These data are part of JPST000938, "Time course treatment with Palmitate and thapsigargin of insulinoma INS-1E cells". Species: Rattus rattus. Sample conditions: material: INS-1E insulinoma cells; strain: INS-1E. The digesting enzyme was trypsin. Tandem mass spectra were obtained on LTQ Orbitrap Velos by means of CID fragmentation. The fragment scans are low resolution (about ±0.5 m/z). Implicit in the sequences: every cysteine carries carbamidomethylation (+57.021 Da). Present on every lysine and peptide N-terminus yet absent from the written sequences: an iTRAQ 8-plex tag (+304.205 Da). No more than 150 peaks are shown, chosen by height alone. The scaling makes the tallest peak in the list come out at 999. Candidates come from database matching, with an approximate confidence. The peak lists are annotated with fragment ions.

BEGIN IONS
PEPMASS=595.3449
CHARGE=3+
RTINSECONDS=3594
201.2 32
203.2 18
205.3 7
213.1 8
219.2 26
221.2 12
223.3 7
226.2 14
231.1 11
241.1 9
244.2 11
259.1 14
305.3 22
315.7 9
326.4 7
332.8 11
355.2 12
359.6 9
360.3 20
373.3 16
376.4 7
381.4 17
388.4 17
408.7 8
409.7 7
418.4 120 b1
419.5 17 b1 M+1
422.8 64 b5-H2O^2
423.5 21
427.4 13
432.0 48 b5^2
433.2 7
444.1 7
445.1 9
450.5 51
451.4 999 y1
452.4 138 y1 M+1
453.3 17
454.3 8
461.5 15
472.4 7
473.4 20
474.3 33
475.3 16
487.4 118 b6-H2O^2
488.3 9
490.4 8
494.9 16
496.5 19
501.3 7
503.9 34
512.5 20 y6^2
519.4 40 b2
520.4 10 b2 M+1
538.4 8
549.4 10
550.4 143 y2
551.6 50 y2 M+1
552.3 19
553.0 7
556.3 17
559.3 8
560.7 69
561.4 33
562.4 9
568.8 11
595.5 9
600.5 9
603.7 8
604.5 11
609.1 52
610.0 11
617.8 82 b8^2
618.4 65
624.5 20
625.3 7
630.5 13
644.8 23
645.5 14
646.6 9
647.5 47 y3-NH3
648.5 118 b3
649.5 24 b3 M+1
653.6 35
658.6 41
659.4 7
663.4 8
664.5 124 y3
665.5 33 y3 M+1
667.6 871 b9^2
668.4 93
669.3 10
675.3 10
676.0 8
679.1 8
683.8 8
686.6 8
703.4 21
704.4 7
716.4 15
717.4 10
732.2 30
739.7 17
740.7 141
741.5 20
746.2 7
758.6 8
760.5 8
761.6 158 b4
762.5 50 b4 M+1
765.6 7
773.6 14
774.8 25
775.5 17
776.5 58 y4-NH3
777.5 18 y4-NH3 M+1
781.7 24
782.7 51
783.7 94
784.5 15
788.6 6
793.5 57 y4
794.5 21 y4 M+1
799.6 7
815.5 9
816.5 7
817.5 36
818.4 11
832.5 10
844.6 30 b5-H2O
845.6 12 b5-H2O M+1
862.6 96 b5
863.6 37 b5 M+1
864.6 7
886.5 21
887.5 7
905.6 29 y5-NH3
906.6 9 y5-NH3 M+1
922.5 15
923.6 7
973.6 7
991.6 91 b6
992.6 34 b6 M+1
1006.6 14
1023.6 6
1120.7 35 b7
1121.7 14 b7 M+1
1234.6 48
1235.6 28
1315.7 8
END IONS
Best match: ITELTEENVK
Assignment confidence: 99%
Mass error: -3.3 ppm | Matched intensity: 64% | Bond coverage: 9 of 9 | Protein match: DNA-directed RNA polymerase II subunit RPB3 (Polr2c, A0A8I6G683) | Position in protein: 11-20 | Observed mass: 1783.013 Da